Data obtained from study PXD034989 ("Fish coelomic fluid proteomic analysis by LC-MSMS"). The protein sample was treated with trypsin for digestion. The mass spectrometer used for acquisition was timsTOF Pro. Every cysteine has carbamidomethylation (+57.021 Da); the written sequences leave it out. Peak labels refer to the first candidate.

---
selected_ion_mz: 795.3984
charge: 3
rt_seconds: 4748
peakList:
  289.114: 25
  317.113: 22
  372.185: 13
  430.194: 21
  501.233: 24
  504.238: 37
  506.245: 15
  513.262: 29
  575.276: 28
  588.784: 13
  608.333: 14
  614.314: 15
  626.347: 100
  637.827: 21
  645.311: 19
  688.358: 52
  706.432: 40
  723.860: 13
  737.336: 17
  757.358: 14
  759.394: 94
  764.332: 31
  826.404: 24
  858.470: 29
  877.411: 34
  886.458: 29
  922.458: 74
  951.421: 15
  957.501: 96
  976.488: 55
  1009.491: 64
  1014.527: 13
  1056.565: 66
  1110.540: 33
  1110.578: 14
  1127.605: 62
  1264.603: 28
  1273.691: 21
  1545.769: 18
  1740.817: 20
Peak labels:
504.24  y(4)
575.28  y(5) +A
688.36  y(6) +L
759.39  y(7) +A
922.46  y(8) +Y
1009.49  y(9) +S
1110.54  y(10) +T
626.35  b(6)
886.46  b(8) +PY
957.50  b(9) +A
1056.57  b(10) +V
1127.61  b(11) +A
372.19  y(3)-H2O
1264.60  y(12)-CH4SO
1740.82  y(16)-H2O
608.33  b(6)-H2O
1110.58  b(11)-NH3
858.47  a(8)
513.26  internal-PSLTN
Call: LPSLTNPYAVAM[+15.9949]TSYALANENK (confidence 0.99)
PTMs: oxidation on M12; Molecular formula: C105H166N26O35S; Bond coverage: 12 of 21; Precursor neutral mass: 2383.173 Da; Order not fixed by the main ion series: L1-N6, P7-Y8, N19-K22